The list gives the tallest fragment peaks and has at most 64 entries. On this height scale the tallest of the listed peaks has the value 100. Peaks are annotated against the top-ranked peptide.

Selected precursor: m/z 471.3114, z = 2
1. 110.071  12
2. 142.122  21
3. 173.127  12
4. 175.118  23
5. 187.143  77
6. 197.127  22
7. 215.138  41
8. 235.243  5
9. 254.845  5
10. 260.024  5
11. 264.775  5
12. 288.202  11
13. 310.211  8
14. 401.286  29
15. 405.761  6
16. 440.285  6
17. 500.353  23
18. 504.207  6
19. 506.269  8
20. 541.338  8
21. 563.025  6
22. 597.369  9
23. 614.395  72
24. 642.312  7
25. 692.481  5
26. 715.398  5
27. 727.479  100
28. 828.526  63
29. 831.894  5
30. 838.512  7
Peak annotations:
mz,ion
175.12,y1+
288.20,y2+
401.29,y3+
500.35,y4+
614.40,y5+
727.48,y6+
828.53,y7+
215.14,b2+
541.34,b5+
597.37,y5-NH3+
405.76,y7-H2O++
197.13,b2-H2O+
310.21,b3-H2O+
187.14,a2+
440.29,int LNVI
Likeliest peptide: ITLNVILR [99%]
Mods: none; Chemical formula: C43H80N12O11; Calculated mass: 940.6070 Da; Backbone bonds with an ion: 7 of 7; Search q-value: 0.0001; Observed mass: 940.608 Da

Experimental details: Biological source: Mycolicibacterium smegmatis. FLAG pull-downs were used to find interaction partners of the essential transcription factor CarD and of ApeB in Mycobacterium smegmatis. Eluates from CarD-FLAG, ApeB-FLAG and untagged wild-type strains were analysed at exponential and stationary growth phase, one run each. The sample: material: cells; genotype: ApeB-FLAG; treatment: anhydrotetracycline induction; dose: 10 ng/mL anhydrotetracycline; time: stationary phase (24 h); medium: Middlebrook 7H9 with 0.2% glycerol and 0.05% Tween 80; extract: anti-FLAG immunoprecipitation eluate. The protein sample was treated with trypsin for digestion. Spectra were acquired by HCD fragmentation; the instrument was Orbitrap Fusion Lumos.